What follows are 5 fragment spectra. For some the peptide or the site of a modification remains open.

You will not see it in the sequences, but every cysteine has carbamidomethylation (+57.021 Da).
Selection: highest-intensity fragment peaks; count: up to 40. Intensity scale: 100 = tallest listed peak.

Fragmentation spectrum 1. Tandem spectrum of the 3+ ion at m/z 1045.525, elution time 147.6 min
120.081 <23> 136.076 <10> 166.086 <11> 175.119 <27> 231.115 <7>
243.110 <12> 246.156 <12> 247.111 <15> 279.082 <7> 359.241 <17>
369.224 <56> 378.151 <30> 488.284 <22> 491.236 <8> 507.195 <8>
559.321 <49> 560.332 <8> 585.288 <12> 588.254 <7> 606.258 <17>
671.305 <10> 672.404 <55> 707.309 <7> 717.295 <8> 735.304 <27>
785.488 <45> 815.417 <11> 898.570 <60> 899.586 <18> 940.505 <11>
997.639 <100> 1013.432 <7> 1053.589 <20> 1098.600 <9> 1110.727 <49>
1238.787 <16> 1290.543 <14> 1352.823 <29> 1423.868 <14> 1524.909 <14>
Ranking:
1. VM[Oxidation]MLDEPTTGLDCMTANQIVLLLAELAR | 0.80
2. VMM[Oxidation]LDEPTTGLDCMTANQIVLLLAELAR | 0.20
Measured neutral mass: 3133.553 Da
Peak identities (first sequence):
* 997.639 = y9
* 898.570 = y8
* 672.404 = y6
* 1110.727 = y10
* 559.321 = y5
* 785.488 = y7
* 378.151 = b3
* 1352.823 = y12
* 735.304 = b6
* 175.119 = y1
* 488.284 = y4
* 359.241 = y3
* 606.258 = b5
* 1238.787 = y11
* 247.111 = b2
* 1423.868 = y13
* 1524.909 = y14
* 243.110 = internal-NQ
* 585.288 = internal-PTTGLD
* 246.156 = y2
* 671.305 = b6-CH4SO
* 507.195 = internal-M[Oxidation]MLD
* 491.236 = b4
* 717.295 = b6-H2O
* 588.254 = b5-H2O
* 707.309 = a6
* 279.082 = internal-M[Oxidation]M

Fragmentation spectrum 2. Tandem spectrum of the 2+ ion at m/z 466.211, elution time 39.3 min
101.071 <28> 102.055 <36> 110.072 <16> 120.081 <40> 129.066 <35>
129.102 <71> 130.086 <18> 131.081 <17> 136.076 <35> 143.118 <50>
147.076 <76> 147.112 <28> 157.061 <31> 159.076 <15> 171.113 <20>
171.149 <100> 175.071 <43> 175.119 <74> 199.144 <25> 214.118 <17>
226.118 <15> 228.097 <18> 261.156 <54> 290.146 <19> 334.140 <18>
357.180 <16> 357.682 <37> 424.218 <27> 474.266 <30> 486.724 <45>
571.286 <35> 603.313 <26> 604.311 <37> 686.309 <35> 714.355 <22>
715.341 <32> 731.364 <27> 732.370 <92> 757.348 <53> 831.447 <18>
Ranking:
1. SSADFYNK | 0.99
Measured neutral mass: 930.407 Da
Peak identities:
* 147.076 = a2
* 129.102 = y1-H2O
* 261.156 = y2
* 757.348 = y6
* 175.071 = b2
* 120.081 = immonium F
* 571.286 = y4
* 136.076 = immonium Y
* 686.309 = y5
* 157.061 = b2-H2O
* 147.112 = y1
* 424.218 = y3
* 130.086 = y1-NH3
* 334.140 = internal-ADF
* 228.097 = b3-H2O

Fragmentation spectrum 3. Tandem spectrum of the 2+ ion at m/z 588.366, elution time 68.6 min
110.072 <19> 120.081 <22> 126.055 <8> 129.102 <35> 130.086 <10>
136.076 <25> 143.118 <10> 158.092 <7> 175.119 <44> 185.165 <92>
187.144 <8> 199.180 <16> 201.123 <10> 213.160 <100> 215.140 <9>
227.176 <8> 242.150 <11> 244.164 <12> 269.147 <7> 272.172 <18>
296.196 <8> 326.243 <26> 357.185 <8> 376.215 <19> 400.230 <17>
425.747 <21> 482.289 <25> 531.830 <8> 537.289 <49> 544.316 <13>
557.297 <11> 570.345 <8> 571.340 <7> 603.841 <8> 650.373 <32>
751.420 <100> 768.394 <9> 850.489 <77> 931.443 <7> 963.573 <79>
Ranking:
1. IVIVTIHQPR | 0.99
Measured neutral mass: 1174.717 Da
Peak identities:
* 751.420 = y6
* 213.160 = b2
* 185.165 = a2
* 963.573 = y8
* 850.489 = y7
* 537.289 = y4
* 175.119 = y1
* 650.373 = y5
* 326.243 = b3
* 482.289 = y8^2+
* 425.747 = y7^2+
* 110.072 = immonium H
* 376.215 = y6^2+
* 272.172 = y2
* 400.230 = y3
* 201.123 = internal-VT
* 215.140 = internal-TI
* 187.144 = internal-TI-CO
* 531.830 = y9^2+
* 158.092 = y1-NH3

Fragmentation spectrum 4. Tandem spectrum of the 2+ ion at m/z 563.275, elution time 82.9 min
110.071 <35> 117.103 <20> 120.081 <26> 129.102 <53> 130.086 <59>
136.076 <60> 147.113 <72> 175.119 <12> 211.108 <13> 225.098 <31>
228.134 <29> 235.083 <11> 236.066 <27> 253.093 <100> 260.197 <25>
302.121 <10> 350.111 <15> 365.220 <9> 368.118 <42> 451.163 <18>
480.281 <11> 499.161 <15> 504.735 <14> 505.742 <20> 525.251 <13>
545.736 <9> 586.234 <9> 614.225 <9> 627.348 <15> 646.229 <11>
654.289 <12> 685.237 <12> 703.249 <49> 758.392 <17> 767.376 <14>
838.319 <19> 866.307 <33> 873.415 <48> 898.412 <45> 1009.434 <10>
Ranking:
1. VQMLECAFK | 0.99
Measured neutral mass: 1124.535 Da
Peak identities:
* 147.113 = y1
* 130.086 = y1-NH3
* 129.102 = y1-H2O
* 898.412 = y7
* 228.134 = b2
* 120.081 = immonium F
* 767.376 = y6
* 504.735 = y8-H2O^2+
* 525.251 = y4
* 211.108 = b2-NH3
* 654.289 = y5
* 1009.434 = y8-NH3
* 365.220 = y3
Likely interfering peptide: DHDMFGYIK, 2+, precursor 563.25. Ions: b2 253.093, y2 260.197, b3 368.118, y4 480.281, b4 499.161, y5 627.348, b5 646.229, b6 703.249, y6 758.392, b7 866.307, y7 873.415

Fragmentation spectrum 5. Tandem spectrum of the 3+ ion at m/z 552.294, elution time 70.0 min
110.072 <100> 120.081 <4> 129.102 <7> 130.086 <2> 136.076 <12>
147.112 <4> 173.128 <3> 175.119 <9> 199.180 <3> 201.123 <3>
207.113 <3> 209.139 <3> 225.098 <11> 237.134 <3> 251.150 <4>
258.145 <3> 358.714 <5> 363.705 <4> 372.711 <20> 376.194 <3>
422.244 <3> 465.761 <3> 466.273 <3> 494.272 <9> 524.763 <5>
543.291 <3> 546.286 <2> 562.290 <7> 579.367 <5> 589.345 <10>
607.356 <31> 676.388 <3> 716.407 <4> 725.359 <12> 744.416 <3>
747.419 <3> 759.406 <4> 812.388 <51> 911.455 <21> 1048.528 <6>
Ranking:
1. HSLGVLHVSYSVSNR | 0.99
Measured neutral mass: 1653.860 Da
Peak identities:
* 110.072 = immonium H
* 812.388 = y7
* 607.356 = b6
* 911.455 = y8
* 372.711 = b7^2+
* 136.076 = immonium Y
* 725.359 = y6
* 225.098 = b2
* 589.345 = b6-H2O
* 494.272 = b5
* 175.119 = y1
* 562.290 = y5
* 524.763 = y9^2+
* 363.705 = b7-H2O^2+
* 759.406 = y14^2+
* 251.150 = internal-LH
* 376.194 = y3
* 466.273 = a5
* 209.139 = internal-HV-CO
* 465.761 = b9^2+
* 744.416 = b7
* 258.145 = internal-SLG
* 201.123 = internal-SL
* 237.134 = internal-HV
* 422.244 = b8^2+
* 173.128 = internal-SL-CO
* 546.286 = parent-H2O^3+

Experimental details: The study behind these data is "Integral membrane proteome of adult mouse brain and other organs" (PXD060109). Organism of origin: Mus musculus. Experimental condition: genotype: wild type; material: intestine; extract: integral membrane fraction (carbonate-extracted); time: adult. For digestion, trypsin was used.